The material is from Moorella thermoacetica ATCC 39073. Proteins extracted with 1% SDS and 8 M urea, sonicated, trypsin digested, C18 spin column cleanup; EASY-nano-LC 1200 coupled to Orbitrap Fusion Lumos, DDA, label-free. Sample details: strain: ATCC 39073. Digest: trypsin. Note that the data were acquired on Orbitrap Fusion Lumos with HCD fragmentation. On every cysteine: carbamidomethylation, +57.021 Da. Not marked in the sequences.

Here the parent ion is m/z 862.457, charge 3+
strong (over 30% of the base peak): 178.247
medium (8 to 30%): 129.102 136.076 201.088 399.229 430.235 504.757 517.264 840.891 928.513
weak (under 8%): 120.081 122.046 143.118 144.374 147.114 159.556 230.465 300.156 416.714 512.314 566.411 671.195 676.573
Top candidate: AEVVILTASGTGGMEAAVANLISPGEK (90%)
PTMs: none | Molecular formula: C111H189N29O39S | Backbone bonds with an ion: 8 of 26 | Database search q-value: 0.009 | Observed mass: 2584.349 Da | Order taken from the database: A1-E2, L6-V18, A19-I22, P24-E26
Matched peaks: {"129.102": "y1-18", "147.114": "y1", "201.088": "b2", "300.156": "b3", "399.229": "b4", "430.235": "y4", "512.314": "b5", "517.264": "y5", "928.513": "y9"}